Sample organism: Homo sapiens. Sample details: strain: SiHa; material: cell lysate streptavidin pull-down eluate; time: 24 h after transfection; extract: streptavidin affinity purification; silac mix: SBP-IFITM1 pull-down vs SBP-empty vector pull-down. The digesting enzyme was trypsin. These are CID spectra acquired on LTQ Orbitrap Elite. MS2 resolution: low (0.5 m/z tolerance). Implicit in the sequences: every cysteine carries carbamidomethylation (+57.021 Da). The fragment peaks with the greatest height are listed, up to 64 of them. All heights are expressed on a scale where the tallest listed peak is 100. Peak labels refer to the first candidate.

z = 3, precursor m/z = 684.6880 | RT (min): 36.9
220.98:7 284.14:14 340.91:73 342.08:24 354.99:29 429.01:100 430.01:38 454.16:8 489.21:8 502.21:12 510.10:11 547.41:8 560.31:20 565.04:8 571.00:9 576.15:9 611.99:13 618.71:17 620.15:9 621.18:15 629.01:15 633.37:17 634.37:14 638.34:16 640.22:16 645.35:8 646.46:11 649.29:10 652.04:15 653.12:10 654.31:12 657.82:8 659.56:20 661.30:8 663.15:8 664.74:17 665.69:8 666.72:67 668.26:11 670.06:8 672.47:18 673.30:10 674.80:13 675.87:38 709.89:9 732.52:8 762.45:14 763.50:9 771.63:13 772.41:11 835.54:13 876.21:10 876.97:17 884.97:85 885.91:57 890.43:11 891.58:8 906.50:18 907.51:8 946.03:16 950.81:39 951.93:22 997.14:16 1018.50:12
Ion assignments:
y2	284.14
y5	672.47
y6	835.54
y7	906.50
y7²⁺	454.16
b4	502.21
b5	633.37
b6	762.45
b7	890.43
b8	1018.50
b13³⁺	547.41
b14²⁺	884.97
b15²⁺	950.81
b9-H2O²⁺	565.04
y4 or b8²⁺	510.10
b7 13C	891.58
y7 13C	907.51
Sequence: R[+6.0201]PLEMEQQQAYR[+6.0201]PEMK[+6.0201] (prob. 99%)
Mods: a heavy SILAC label on R1, a heavy SILAC label on R12 and a heavy SILAC label on K16; Molecular formula: C68[13C]18H140N26O27S2; Mass error: -0.2 ppm; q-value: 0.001; Residues whose order the peaks leave open: R1-E4, R12-P13